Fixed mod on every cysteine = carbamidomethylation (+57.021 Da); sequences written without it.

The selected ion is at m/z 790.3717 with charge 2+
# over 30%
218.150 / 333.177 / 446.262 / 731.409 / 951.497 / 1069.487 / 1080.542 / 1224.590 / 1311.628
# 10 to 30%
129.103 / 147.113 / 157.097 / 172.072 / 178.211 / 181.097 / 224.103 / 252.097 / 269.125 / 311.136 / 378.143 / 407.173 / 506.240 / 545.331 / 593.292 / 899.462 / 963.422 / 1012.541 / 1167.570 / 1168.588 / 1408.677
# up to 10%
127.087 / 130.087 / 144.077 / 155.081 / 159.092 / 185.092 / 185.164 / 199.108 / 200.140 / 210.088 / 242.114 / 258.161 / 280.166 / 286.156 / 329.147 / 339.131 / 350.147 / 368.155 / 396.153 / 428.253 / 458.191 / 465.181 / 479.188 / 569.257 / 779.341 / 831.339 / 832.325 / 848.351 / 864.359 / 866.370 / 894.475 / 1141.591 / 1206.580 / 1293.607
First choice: NGPSGSEGYWVIN[Deamidated]AK
Confidence: 99%
Formula: C70H102N18O24
Calculated mass: 1578.7314 Da
Intensity explained: 76%
Backbone bonds with an ion: 13 of 14
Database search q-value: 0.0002
Source protein: Sterol carrier protein 2 (LOC113497353, A0A7E5VWG5)
Residues: 447-461
Organism: Trichoplusia ni
Observed mass: 1578.729 Da
Residues whose order the peaks leave open: N1-G2
Explained peaks: 127.09 -> internal GP-CO, 129.10 -> y1-H2O, 130.09 -> y1-NH3, 144.08 -> a2, 147.11 -> y1, 155.08 -> internal GP, 157.10 -> internal PS-CO, 159.09 -> imm. W, 172.07 -> b2, 185.09 -> internal PS, 200.14 -> y2-H2O, 218.15 -> y2, 224.10 -> internal GPS-H2O, 242.11 -> internal GPS, 252.10 -> b3-NH3, 258.16 -> internal WV-CO, 269.13 -> b3, 286.16 -> internal WV, 329.15 -> internal PSGS, 333.18 -> y3, 339.13 -> b4-NH3, 396.15 -> b5-NH3, 407.17 -> internal GYW, 428.25 -> y4-H2O, 446.26 -> y4, 458.19 -> internal PSGSE, 506.24 -> internal GYWV, 545.33 -> y5, 731.41 -> y6, 894.48 -> y7, 951.50 -> y8, 1080.54 -> y9, 1167.57 -> y10, 1206.58 -> y11-H2O, 1224.59 -> y11, 1293.61 -> y12-H2O, 1311.63 -> y12, 1408.68 -> y13

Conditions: Species listed for the study: Spodoptera frugiperda and Trichoplusia ni. The sample: strain: High Five; material: cells; extract: tryptic peptides, high pH reversed-phase prefractionated; method: MaxQuant Andromeda peak list, HCD FTMS. Protease used: trypsin. The software merged each recognised isotope cluster into one peak at charge 1.